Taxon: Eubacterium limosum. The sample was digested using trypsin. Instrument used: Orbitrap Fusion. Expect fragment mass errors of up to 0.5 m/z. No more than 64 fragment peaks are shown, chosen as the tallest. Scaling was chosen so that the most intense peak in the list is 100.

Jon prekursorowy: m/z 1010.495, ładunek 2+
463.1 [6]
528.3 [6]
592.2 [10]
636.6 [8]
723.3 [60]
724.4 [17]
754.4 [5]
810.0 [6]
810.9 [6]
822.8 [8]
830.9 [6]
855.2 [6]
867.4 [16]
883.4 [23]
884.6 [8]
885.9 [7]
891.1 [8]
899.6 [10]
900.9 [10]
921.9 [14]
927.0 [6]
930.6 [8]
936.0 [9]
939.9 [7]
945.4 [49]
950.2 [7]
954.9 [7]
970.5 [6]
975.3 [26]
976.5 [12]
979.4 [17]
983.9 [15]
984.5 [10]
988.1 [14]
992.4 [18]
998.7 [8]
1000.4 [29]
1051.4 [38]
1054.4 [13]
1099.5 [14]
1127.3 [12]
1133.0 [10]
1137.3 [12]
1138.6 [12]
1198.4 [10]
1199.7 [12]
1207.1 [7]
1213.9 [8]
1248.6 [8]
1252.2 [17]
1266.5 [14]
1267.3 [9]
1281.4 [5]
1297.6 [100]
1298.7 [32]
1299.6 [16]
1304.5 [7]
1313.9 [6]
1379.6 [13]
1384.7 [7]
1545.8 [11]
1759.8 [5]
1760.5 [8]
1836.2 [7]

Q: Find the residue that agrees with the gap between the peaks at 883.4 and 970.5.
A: Observed difference: 87.1. Matching residue: serine (S). Residue mass: 87.0.

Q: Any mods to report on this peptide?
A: Yes. Reportable: carbamidomethylation on C14.

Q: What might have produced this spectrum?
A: LGEDILLESEVVSC[+57.0215]SQEL (99%)

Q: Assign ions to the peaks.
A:
528.3	b5
723.3	y6
724.4	y6 M+1
754.4	b7
883.4	b8
970.5	b9
1099.5	b10
1248.6	y11-H2O
1266.5	y11
1267.3	y11 M+1
1297.6	b12
1298.7	b12 M+1
1379.6	y12
1384.7	b13
1759.8	b16

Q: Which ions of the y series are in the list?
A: y6, y11 and y12.

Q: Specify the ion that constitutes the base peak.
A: The ion at m/z 1297.6 is b12, corresponding to the first 12 residues (LGEDILLESEVV), charge 1+.

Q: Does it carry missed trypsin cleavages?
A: No, none.